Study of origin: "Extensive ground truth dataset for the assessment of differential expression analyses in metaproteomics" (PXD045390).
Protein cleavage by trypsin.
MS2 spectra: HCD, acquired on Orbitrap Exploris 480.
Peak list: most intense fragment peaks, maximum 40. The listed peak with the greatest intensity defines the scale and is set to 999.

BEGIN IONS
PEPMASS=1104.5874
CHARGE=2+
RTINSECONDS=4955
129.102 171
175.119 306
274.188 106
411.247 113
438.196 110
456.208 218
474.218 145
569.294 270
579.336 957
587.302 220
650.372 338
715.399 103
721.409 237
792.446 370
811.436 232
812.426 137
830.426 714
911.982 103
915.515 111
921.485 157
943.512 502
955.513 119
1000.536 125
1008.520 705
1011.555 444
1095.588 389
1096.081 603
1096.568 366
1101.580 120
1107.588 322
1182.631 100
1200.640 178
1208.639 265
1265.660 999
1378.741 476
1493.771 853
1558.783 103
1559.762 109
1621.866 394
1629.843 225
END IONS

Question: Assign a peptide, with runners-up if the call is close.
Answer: ADLSSLKDLGTVSEAAAPAHVR
Posterior probability: 99%
Other candidates: -

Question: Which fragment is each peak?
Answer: y1 = 175.119 | y2 = 274.188 | y3 = 411.247 | b5-H2O = 456.208 | b5 = 474.218 | b6-H2O = 569.294 | y5 = 579.336 | b6 = 587.302 | y6 = 650.372 | b7 = 715.399 | y7 = 721.409 | y8 = 792.446 | y16(2+) = 811.436 | b8 = 830.426 | a9 = 915.515 | y9 = 921.485 | b9 = 943.512 | b10 = 1000.536 | y10 = 1008.520 | y20(2+) = 1011.555 | precursor-H2O(2+) = 1095.588 | precursor-NH3(2+) = 1096.081 | b11 = 1101.580 | y11 = 1107.588 | b12-H2O = 1182.631 | b12 = 1200.640 | y12 = 1208.639 | y13 = 1265.660 | y14 = 1378.741 | y15 = 1493.771 | b16 = 1558.783 | y16 = 1621.866 | b17 = 1629.843

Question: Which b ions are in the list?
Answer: b5, b6, b7, b8, b9, b10, b11, b12, b16 and b17.

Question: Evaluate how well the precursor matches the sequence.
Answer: The m/z calculates to 1104.5846, so the error is +2.6 ppm.

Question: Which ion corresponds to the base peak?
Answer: Ion: y13. m/z: 1265.660. Corresponds to the last 13 residues (GTVSEAAAPAHVR), charge 1+.